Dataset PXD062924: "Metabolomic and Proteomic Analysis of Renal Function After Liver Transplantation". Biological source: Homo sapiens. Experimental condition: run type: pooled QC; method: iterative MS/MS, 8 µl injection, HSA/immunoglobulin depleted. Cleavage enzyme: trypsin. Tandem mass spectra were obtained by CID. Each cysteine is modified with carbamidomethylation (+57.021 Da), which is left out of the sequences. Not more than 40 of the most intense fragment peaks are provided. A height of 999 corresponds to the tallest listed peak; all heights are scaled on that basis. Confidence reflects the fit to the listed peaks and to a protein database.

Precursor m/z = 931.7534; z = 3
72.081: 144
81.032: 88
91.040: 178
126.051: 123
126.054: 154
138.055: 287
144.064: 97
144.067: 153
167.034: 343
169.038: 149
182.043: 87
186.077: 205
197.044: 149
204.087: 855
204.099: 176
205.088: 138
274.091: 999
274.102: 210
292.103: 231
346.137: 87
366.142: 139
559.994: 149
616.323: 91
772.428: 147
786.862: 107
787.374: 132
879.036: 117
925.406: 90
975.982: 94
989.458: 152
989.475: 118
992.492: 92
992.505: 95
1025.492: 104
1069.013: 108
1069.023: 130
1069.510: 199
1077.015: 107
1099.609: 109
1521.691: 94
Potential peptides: unknown
Measured neutral mass: 2792.238 Da